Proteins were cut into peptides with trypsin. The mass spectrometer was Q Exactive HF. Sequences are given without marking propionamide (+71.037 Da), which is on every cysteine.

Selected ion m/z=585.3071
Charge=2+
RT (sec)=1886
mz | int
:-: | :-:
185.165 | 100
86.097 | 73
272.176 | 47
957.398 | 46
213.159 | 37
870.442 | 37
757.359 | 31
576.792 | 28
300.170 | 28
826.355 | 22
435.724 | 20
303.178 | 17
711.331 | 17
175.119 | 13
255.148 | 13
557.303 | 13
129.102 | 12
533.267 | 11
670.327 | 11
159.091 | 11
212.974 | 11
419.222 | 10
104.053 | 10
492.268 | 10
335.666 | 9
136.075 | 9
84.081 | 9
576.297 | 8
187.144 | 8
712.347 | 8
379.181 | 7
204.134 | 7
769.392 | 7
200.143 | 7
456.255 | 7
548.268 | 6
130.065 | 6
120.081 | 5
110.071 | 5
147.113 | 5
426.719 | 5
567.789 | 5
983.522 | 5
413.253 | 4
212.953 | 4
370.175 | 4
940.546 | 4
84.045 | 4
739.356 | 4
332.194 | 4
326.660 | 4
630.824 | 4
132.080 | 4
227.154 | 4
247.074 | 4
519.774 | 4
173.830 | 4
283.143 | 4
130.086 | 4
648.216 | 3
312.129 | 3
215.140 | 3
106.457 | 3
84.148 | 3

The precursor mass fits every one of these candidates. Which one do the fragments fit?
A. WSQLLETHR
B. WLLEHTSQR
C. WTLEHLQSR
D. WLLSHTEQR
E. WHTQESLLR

It is D, WLLSHTEQR.

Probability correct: 99%
Fragment ions:
86.10	imm(L/I)
272.18	a2
870.44	y7
757.36	y6
576.79	precursor-NH3^2
300.17	b2
435.72	y7^2
303.18	y2
175.12	y1
533.27	y4
670.33	y5
159.09	imm(W)
492.27	y8^2
335.67	y5^2
576.30	precursor-H2O^2
379.18	y6^2
110.07	imm(H)
426.72	y7-H2O^2
983.52	y8
413.25	b3
370.18	y6-H2O^2
84.05	imm(E-H2O)
739.36	y6-H2O
326.66	y5-H2O^2